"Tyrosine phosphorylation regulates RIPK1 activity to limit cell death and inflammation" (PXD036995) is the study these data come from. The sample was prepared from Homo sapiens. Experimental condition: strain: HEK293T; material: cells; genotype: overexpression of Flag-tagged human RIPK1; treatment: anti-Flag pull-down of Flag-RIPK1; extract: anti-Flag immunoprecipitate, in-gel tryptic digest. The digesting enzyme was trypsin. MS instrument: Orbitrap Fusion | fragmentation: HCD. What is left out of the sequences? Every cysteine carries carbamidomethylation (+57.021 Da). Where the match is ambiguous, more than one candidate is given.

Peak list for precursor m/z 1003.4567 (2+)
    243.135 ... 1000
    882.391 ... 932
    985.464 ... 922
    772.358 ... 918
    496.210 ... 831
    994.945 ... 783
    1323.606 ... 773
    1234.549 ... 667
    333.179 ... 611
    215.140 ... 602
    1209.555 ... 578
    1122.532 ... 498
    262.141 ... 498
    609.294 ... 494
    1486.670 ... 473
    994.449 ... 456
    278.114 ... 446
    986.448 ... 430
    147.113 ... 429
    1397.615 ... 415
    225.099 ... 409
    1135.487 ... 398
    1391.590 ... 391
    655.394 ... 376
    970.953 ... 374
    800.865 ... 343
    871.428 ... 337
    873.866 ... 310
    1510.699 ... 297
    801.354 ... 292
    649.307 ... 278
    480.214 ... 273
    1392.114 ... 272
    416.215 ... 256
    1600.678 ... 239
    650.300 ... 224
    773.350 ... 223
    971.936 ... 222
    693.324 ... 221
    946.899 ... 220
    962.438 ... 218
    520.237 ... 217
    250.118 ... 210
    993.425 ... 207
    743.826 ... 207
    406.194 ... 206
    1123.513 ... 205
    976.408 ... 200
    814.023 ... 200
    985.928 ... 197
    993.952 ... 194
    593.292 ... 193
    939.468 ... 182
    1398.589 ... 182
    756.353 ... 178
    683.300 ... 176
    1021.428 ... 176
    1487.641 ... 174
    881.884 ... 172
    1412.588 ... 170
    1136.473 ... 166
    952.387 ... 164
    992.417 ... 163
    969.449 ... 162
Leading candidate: LEYNYNSHNVYIM[Dioxidation]ADK
Estimated probability: 90%
Other contenders: n/a
Modified residues: dioxidation on M13 | Formula: C88H128N22O30S | Protein: Green fluorescent protein (GFP, P42212) | Protein positions: 141-156 | Residues whose order the peaks leave open: none
Fragment assignments:
| m/z | ion |
|---|---|
| 147.11 | y1 |
| 215.14 | a2 |
| 225.10 | internal SH |
| 243.14 | b2 |
| 250.12 | internal YN-CO |
| 262.14 | y2 |
| 278.11 | internal YN |
| 333.18 | y3 |
| 406.19 | b3 |
| 496.21 | y4 |
| 520.24 | b4 |
| 609.29 | y5 |
| 683.30 | b5 |
| 743.83 | y12²⁺ |
| 772.36 | y6 |
| 800.87 | y13²⁺ |
| 871.43 | y7 |
| 873.87 | y14-NH3²⁺ |
| 882.39 | y14²⁺ |
| 946.90 | y15²⁺ |
| 985.46 | y8 |
| 994.45 | precursor-H2O²⁺ |
| 994.95 | precursor-NH3²⁺ |
| 1021.43 | b8 |
| 1122.53 | y9 |
| 1135.49 | b9 |
| 1209.56 | y10 |
| 1234.55 | b10 |
| 1323.61 | y11 |
| 1397.62 | b11 |
| 1486.67 | y12 |
| 1510.70 | b12 |